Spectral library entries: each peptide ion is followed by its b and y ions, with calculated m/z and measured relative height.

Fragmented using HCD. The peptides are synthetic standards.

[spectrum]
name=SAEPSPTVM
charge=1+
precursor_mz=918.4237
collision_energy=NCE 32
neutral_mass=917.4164
Product m/z & Relative intensity & assignment \\
150.058 & 4 & y1+ \\
159.076 & 14 & b2+ \\
249.127 & 24 & y2+ \\
288.119 & 14 & b3+ \\
350.174 & 6 & y3+ \\
385.172 & 3 & b4+ \\
447.227 & 100 & y4+ \\
472.204 & 5 & b5+ \\
534.259 & 10 & y5+ \\
631.312 & 32 & y6+ \\
670.304 & 3 & b7+ \\
760.355 & 1 & y7+ \\
769.373 & 3 & b8+ \\

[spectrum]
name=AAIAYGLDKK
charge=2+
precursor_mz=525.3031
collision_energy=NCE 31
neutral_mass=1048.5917
Product m/z & Relative intensity & assignment \\
143.081 & 19 & b2+ \\
147.113 & 21 & y1+ \\
256.166 & 49 & b3+ \\
275.208 & 28 & y2+ \\
327.203 & 21 & b4+ \\
362.205 & 5 & y6++ \\
390.235 & 7 & y3+ \\
397.724 & 10 & y7++ \\
454.266 & 50 & y8++ \\
489.785 & 16 & y9++ \\
503.319 & 4 & y4+ \\
547.287 & 2 & b6+ \\
560.340 & 36 & y5+ \\
660.372 & 2 & b7+ \\
723.404 & 70 & y6+ \\
775.398 & 3 & b8+ \\
794.441 & 100 & y7+ \\
907.525 & 23 & y8+ \\
978.562 & 3 & y9+ \\

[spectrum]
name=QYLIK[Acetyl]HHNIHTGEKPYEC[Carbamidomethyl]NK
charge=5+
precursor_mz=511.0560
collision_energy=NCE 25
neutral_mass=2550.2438
Product m/z & Relative intensity & assignment \\
147.113 & 30 & y1+ \\
292.129 & 7 & b2+ \\
405.213 & 9 & b3+ \\
405.676 & 49 & y6++ \\
409.189 & 44 & y10+++ \\
442.907 & 7 & b10+++ \\
454.875 & 48 & y11+++ \\
530.584 & 12 & y13+++ \\
550.229 & 12 & y4+ \\
562.756 & 47 & y9++ \\
576.270 & 51 & y14+++ \\
613.280 & 89 & y10++ \\
621.957 & 100 & y15+++ \\
678.659 & 76 & y16+++ \\
681.809 & 20 & y11++ \\
716.353 & 14 & y17+++ \\
810.345 & 14 & y6+ \\

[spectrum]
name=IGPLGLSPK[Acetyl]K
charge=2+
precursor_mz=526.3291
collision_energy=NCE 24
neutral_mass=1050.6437
Product m/z & Relative intensity & assignment \\
147.113 & 3 & y1+ \\
171.113 & 3 & b2+ \\
268.166 & 8 & b3+ \\
381.250 & 6 & b4+ \\
414.271 & 8 & y3+ \\
438.271 & 6 & b5+ \\
441.276 & 100 & y8++ \\
469.787 & 28 & y9++ \\
501.303 & 14 & y4+ \\
551.355 & 6 & b6+ \\
614.387 & 8 & y5+ \\
638.387 & 2 & b7+ \\
671.409 & 34 & y6+ \\
784.493 & 5 & y7+ \\
881.545 & 5 & y8+ \\
905.545 & 3 & b9+ \\
938.567 & 10 & y9+ \\

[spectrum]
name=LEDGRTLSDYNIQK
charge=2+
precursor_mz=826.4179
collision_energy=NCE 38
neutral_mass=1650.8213
Product m/z & Relative intensity & assignment \\
147.113 & 25 & y1+ \\
243.134 & 9 & b2+ \\
275.171 & 14 & y2+ \\
358.161 & 3 & b3+ \\
388.255 & 6 & y3+ \\
494.241 & 4 & b9++ \\
571.283 & 7 & b5+ \\
785.415 & 4 & b7+ \\
872.447 & 8 & b8+ \\
987.474 & 100 & b9+ \\
1150.537 & 22 & b10+ \\
1264.580 & 64 & b11+ \\
1377.664 & 5 & b12+ \\

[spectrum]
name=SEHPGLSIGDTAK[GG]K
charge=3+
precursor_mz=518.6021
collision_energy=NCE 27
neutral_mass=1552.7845
Product m/z & Relative intensity & assignment \\
147.113 & 3 & y1+ \\
217.082 & 4 & b2+ \\
281.171 & 5 & y4++ \\
338.685 & 15 & y5++ \\
354.141 & 29 & b3+ \\
354.669 & 11 & b7++ \\
367.196 & 9 & y6++ \\
389.251 & 11 & y2+ \\
411.211 & 6 & b8++ \\
423.738 & 7 & y7++ \\
439.722 & 6 & b9++ \\
460.288 & 18 & y3+ \\
467.254 & 1 & y8++ \\
497.235 & 5 & b10++ \\
508.215 & 5 & b5+ \\
547.759 & 4 & b11++ \\
561.336 & 27 & y4+ \\
600.833 & 13 & y11++ \\
621.299 & 22 & b6+ \\
669.362 & 4 & y12++ \\
676.362 & 63 & y5+ \\
708.331 & 100 & b7+ \\
733.384 & 93 & y6+ \\
821.415 & 13 & b8+ \\
846.468 & 6 & y7+ \\
878.437 & 6 & b9+ \\
933.500 & 3 & y8+ \\
993.464 & 6 & b10+ \\
1165.548 & 3 & b12+ \\